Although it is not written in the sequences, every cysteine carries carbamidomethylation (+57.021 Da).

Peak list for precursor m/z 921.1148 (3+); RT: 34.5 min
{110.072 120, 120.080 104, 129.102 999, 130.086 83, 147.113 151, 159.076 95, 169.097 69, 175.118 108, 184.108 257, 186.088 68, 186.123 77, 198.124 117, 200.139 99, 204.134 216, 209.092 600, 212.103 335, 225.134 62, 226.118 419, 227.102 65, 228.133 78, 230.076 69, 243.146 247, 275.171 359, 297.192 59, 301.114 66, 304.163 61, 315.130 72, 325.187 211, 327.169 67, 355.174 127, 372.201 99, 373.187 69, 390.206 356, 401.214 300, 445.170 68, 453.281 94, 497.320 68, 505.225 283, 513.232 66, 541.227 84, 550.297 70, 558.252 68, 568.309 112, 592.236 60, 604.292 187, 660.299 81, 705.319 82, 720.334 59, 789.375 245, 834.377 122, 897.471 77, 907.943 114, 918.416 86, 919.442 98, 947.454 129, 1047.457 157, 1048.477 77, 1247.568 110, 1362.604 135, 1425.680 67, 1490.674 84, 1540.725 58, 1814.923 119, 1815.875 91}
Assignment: NKFGSADNIPNLKDSLEEGQVDDAGK
ID confidence: 99%
Alternative assignments: nothing close
Theoretical neutral mass: 2760.3202 Da; Explained intensity: 64%; Stretches of unproven order: N1-K2, F3-D7, P10-K13, S15-L16, G19-Q20
Fragment assignments:
129.10 → y1-H2O
226.12 → b2-NH3
275.17 → y3
212.10 → int(PN)
505.23 → y5
184.11 → int(PN-CO)
243.15 → b2
789.38 → y8
204.13 → y2
325.19 → int(NIP)
604.29 → y6
1047.46 → y10
147.11 → y1
1362.60 → y13
947.45 → b9
834.38 → b8
907.94 → y17^2
568.31 → int(PNLKD)
1247.57 → y12
120.08 → imm. F
200.14 → int(NI-CO)
372.20 → b3-H2O
159.08 → int(SA)
453.28 → int(PNLK)
918.42 → y9
130.09 → y1-NH3
228.13 → int(NI)
186.12 → y2-H2O
315.13 → int(EGQ)
373.19 → b3-NH3
230.08 → int(DN)
186.09 → int(GQ)
301.11 → int(ADN)
225.13 → b2-H2O
720.33 → b7

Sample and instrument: Recorded for this sample: run type: standard. Fragmentation was done with HCD. Source: synthetic peptides.